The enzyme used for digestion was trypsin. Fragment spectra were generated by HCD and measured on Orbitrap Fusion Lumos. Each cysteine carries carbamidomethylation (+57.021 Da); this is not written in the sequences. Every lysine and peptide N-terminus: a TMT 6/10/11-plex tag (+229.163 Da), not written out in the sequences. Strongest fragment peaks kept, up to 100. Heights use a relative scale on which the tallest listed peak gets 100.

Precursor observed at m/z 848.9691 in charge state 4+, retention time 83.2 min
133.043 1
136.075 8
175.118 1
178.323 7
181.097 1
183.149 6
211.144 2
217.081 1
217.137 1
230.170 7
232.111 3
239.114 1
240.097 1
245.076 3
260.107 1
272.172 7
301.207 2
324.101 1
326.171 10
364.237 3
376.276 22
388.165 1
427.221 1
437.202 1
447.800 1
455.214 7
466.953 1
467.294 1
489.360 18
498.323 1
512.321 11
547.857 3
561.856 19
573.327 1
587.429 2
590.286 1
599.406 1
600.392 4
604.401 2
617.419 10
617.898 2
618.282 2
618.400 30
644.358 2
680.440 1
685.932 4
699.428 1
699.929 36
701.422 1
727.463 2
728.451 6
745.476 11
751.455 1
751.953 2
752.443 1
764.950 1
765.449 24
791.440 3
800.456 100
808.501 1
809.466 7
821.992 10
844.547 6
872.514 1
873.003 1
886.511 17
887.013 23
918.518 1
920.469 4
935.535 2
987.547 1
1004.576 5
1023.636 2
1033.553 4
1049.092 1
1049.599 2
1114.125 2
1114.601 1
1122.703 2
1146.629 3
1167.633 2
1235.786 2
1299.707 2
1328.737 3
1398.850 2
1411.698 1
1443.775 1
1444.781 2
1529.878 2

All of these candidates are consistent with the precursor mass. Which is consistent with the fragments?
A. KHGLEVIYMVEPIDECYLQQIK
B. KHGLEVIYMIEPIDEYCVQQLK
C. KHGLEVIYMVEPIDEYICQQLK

Best fit: B
Series b and y, matched ions: 17 for A, 24 for B and 17 for C.

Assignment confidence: 99%
Marked peaks: 376.276 y1, 489.360 y2, 617.419 y3, 745.476 y4, 844.547 y5, 1004.576 y6, 1167.633 y7, 1411.698 y9, 587.429 b1, 447.800 b4++, 1023.636 b5, 512.321 b5++, 1122.703 b6, 561.856 b6++, 1235.786 b7, 618.400 b7++, 1398.850 b8, 699.929 b8++, 466.953 b8+++, 1529.878 b9, 765.449 b9++, 821.992 b10++, 886.511 b11++, 1049.092 b14++, 599.406 y3-H2O, 600.392 y3-NH3, 727.463 y4-H2O, 728.451 y4-NH3, 987.547 y6-NH3, 183.149 int PI-CO, 211.144 int PI, 217.081 int DE-CO, 232.111 int CV-CO, 245.076 int DE, 260.107 int CV, 324.101 int YC, 326.171 int PID, 388.165 int CVQ, 455.214 int EPID, 133.043 imm C(cam), 136.075 imm Y, 230.170 intact tag, 887.013 b11++ isotope, 1049.599 b14++ isotope